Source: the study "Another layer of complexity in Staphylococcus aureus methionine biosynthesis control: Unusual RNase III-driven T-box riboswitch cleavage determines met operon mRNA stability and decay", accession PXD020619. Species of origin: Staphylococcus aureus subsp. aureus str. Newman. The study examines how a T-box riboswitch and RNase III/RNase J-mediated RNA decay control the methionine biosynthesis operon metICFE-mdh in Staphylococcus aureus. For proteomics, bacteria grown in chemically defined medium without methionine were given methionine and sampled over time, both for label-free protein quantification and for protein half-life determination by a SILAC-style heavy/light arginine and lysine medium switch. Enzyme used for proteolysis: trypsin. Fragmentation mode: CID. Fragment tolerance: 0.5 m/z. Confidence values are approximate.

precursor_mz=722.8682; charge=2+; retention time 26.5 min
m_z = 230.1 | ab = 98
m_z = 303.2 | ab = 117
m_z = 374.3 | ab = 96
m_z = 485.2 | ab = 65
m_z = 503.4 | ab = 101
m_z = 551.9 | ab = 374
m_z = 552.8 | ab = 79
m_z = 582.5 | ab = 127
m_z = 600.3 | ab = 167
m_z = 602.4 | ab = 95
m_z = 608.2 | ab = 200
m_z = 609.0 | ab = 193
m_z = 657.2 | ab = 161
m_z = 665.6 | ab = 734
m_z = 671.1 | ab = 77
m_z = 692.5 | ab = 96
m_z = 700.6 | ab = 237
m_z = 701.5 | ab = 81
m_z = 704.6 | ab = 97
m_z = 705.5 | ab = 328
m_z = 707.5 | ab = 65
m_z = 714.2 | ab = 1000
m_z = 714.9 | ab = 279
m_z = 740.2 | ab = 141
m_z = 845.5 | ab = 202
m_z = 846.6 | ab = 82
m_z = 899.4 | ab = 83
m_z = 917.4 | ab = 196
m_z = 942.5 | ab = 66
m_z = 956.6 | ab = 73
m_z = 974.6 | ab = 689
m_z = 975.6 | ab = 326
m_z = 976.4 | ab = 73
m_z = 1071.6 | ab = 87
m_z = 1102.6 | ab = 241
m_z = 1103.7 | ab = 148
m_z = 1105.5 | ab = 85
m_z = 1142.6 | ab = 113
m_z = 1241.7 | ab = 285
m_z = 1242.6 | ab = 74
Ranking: not identified